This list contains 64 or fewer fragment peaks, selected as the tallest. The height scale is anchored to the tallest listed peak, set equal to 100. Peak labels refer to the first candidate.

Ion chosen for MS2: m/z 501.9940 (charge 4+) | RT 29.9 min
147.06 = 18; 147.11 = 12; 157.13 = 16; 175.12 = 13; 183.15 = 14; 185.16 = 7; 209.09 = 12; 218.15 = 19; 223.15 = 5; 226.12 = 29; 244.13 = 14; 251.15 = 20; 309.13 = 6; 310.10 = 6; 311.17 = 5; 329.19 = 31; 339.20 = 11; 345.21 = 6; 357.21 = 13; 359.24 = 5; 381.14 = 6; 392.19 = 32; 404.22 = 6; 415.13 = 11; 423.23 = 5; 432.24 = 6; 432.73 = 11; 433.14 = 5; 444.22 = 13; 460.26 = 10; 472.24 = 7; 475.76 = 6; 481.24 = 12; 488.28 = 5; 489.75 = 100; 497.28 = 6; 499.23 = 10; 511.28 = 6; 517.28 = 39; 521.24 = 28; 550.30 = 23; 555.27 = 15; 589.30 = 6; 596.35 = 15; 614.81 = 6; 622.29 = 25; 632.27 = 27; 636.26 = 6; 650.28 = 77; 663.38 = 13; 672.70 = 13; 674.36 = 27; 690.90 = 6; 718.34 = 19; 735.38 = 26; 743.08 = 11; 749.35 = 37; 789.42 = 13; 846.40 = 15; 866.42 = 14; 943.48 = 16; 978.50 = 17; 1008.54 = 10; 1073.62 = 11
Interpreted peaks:
mz,ion
147.11,y1
218.15,y2
223.15,LH-CO internal
226.12,b2-H2O
244.13,b2
251.15,LH internal
309.13,HGN internal
339.20,b3-H2O
357.21,b3
392.19,y3
404.22,b7 2+
415.13,EEC(pam)-H2O internal
432.73,b8 2+
433.14,EEC(pam) internal
481.24,b9-NH3 2+
489.75,b9 2+
521.24,y4
555.27,b10 2+
632.27,y5-H2O
650.28,y5
749.35,y6
789.42,b7-H2O
978.50,b9
Suggested sequence: DKLAELHGNMFVEEC(pam)AK
Conf.: high
Modifications: propionamide on C15 | Molecular formula: C86H137N23O28S2 | Monoisotopic mass: 2003.9445 Da | Intensity explained: 50% | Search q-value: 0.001 | Protein: NAD-dependent protein deacylase sirtuin-6 (SIRT6, Q8N6T7) | Species: Homo sapiens | Stretches of unproven order: D1-K2, A4-H7

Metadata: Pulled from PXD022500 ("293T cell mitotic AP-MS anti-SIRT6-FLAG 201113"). Taxonomy: Homo sapiens. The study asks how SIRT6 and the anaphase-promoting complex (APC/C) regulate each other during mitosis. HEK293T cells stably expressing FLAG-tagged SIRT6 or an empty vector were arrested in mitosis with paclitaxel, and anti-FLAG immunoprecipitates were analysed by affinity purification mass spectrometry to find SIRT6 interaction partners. Sample details: strain: HEK293T; material: cells; treatment: paclitaxel (mitotic arrest); time: mitosis; medium: DMEM with 10% fetal bovine serum; extract: anti-FLAG immunoprecipitation, in-gel digest. The proteins were cleaved with trypsin. The instrument was Q Exactive HF, and the fragmentation method was HCD.